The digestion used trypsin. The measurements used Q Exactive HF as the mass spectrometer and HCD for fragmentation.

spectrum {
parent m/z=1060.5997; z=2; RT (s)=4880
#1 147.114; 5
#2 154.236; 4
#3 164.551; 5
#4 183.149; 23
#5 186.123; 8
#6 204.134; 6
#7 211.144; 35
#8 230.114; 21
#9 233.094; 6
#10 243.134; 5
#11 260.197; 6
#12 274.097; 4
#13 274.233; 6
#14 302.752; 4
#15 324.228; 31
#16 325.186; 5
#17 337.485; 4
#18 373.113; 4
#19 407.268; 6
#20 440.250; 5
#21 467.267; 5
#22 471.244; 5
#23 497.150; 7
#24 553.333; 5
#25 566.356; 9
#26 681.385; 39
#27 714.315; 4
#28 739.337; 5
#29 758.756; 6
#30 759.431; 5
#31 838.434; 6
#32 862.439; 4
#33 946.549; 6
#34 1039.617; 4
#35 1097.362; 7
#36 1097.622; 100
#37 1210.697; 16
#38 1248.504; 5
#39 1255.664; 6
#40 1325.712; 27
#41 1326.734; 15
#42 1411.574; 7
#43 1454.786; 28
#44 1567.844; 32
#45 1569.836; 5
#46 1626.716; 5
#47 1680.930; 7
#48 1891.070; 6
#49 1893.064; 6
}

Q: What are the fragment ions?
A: [(1097.622, "y9"), (681.385, "internal-PLLLED"), (211.144, "internal-PL"), (1567.844, "y13"), (324.228, "internal-PLL"), (1454.786, "y12"), (1325.712, "y11"), (183.149, "internal-PL-28"), (230.114, "b2"), (1210.697, "y10"), (566.356, "internal-PLLLE"), (1680.930, "y14"), (1891.070, "y16"), (260.197, "y2"), (759.431, "y6"), (553.333, "b5"), (440.250, "b4"), (471.244, "internal-LLED"), (147.114, "y1"), (243.134, "internal-LE")]

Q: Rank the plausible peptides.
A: TQPLLLEDIPQIQEELLK, confident